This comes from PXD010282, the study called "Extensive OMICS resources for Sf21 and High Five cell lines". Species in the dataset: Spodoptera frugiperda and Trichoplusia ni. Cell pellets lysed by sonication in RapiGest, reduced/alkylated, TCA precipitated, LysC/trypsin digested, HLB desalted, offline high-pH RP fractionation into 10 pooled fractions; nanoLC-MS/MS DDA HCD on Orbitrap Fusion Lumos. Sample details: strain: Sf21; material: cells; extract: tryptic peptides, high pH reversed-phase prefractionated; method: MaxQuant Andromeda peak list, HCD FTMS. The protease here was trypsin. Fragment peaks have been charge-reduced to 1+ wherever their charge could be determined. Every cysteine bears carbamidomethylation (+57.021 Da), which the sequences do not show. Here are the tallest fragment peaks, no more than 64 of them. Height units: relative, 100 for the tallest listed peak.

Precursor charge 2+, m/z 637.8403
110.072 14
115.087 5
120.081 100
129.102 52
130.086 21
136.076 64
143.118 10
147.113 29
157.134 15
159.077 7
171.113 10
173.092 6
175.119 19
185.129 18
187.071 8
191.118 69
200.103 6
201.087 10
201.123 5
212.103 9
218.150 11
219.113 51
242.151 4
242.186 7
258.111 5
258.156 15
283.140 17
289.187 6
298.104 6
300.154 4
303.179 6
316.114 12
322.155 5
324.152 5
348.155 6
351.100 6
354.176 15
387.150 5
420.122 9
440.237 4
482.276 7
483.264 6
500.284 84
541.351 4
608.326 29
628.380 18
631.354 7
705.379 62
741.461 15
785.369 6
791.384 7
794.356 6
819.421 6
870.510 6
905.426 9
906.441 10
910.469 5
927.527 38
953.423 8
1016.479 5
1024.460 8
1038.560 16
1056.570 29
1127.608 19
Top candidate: FAEGELKPNAAK
Assignment confidence: 99%
Chemical formula: C57H91N15O18; Intensity explained: 63%; Bonds covered: 10 of 11; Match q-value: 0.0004; Neutral mass: 1273.666 Da; Peptide ends: one end was not made by the enzyme
Peak annotations:
y_1: 147.113
y_2: 218.150
y_3: 289.187
y_5: 500.284
y_6: 628.380
y_7: 741.461
y_8: 870.510
y_9: 927.527
y_10: 1056.570
y_11: 1127.608
b_2: 219.113
b_3: 348.155
y_1-H2O: 129.102
y_1-NH3: 130.086
y_2-NH3: 201.123
y_10-H2O: 1038.560
a_2: 191.118
int EG-CO: 159.077
int AE-CO: 173.092
int EG: 187.071
int AE: 201.087
int PN: 212.103
int LK: 242.186
int AEG: 258.111
int PNA: 283.140
int EGE-H2O: 298.104
int GEL: 300.154
int EGE: 316.114
int PNAA: 354.176
int AEGE: 387.150
Imm-F: 120.081